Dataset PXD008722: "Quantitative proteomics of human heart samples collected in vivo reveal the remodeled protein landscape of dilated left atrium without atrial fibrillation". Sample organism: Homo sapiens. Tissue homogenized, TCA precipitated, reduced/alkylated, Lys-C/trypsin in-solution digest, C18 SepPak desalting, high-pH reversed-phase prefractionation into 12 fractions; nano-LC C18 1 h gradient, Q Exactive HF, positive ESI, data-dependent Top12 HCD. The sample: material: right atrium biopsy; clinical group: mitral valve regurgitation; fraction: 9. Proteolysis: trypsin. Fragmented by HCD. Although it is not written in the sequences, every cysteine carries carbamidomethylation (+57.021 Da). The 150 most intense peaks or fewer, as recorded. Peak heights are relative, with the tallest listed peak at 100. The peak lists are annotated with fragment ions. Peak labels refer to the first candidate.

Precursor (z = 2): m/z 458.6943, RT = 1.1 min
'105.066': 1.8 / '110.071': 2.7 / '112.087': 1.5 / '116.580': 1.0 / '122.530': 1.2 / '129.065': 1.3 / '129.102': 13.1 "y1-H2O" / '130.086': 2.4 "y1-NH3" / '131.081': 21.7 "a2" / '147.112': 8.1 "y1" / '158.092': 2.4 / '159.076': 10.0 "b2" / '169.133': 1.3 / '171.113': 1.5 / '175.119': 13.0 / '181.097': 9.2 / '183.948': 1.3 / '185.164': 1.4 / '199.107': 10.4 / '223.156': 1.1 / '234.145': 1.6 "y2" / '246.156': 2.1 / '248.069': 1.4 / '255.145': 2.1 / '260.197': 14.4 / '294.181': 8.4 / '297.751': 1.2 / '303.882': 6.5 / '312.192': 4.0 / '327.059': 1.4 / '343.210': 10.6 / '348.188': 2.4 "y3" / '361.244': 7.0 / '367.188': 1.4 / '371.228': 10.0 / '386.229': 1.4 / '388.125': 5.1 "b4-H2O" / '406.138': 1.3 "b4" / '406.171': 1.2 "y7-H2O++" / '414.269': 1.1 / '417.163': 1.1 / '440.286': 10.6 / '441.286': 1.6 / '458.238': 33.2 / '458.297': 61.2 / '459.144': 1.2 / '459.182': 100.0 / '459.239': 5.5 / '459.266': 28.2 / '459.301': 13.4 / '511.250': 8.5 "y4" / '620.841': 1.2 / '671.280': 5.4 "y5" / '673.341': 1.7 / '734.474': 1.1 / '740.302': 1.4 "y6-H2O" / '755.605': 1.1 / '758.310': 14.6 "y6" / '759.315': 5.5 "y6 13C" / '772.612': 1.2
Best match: SASCYNSK - confident
Modifications: only the fixed ones | Chemical formula: C36H57N11O15S | Precursor mass error: -1.7 ppm | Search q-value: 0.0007 | Source protein: Trimethyllysine dioxygenase, mitochondrial (TMLHE, Q9NVH6) | Taxon: Homo sapiens | Neutral mass: 915.374 Da | Order not shown by the fragments: S1-A2